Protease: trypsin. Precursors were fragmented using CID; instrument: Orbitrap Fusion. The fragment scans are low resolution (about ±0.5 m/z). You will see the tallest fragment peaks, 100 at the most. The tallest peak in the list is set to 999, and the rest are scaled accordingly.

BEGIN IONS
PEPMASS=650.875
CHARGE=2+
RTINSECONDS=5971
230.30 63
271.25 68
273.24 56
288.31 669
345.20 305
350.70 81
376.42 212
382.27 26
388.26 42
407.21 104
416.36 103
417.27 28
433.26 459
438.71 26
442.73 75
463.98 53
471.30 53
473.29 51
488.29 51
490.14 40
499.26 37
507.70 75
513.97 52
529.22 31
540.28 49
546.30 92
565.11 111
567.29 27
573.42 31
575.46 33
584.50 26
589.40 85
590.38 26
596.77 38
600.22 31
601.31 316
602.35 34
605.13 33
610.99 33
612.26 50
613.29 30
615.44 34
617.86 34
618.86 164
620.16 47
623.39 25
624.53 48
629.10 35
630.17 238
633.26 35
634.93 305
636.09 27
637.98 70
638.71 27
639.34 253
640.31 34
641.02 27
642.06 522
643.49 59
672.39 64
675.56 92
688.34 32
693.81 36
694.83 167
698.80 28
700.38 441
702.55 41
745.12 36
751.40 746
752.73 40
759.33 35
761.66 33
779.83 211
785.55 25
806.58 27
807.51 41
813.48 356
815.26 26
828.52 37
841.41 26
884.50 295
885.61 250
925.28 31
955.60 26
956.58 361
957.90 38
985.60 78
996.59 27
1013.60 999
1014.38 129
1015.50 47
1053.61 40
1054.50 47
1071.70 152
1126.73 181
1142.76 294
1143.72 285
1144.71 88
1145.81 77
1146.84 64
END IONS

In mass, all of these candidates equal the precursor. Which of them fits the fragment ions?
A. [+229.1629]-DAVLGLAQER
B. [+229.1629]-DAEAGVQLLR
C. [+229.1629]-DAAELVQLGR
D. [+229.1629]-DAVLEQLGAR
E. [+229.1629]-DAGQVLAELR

E, [+229.1629]-DAGQVLAELR.

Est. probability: 99%
Assignments: {"b8": 1013.60, "y2": 288.31, "precursor-H2O++": 642.06, "y6 or b5": 700.38, "y9": 956.58, "b6": 813.48, "b4 or y5": 601.31, "b1": 345.20, "b7": 884.50, "b9": 1126.73, "b2": 416.36, "y6++": 350.70, "a8": 985.60, "a5": 672.39, "y4-NH3": 471.30, "b3": 473.29, "y4": 488.29, "a2": 388.26, "y7": 828.52, "a4": 573.42, "y3": 417.27, "b8-NH3": 996.59}